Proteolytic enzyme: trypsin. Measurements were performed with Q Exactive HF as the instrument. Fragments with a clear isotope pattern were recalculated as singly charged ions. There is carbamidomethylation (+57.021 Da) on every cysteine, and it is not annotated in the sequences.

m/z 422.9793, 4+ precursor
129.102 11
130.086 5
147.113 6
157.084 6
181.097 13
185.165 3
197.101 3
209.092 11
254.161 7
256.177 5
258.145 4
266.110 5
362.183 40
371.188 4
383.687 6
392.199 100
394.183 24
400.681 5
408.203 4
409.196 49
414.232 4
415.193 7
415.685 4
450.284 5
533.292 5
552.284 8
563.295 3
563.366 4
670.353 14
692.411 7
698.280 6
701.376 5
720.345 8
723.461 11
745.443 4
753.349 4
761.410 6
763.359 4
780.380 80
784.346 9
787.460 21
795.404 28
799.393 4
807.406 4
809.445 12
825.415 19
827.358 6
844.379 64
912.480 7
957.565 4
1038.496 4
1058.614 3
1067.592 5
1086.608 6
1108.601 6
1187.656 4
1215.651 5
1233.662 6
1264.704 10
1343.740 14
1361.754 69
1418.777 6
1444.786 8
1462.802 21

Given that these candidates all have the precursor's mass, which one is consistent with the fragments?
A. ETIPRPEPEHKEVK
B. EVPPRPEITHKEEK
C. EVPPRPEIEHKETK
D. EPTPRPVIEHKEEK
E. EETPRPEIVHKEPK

The answer is D. Matched fragment ions of the b and y series: 1 for A, 3 for B, 1 for C, 9 for D and 1 for E.

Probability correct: 0.99
Peak identities: [(129.102, "y1-H2O"), (130.086, "y1-NH3"), (147.113, "y1"), (209.092, "b2-H2O"), (258.145, "y2-H2O"), (450.284, "int PRPV"), (533.292, "y4"), (563.295, "b5-H2O"), (563.366, "int PRPVI"), (670.353, "y5"), (692.411, "int PRPVIE"), (799.393, "y6"), (912.480, "y7"), (1108.601, "y9"), (1264.704, "y10"), (1343.740, "y11-H2O"), (1361.754, "y11"), (1444.786, "y12-H2O"), (1462.802, "y12")]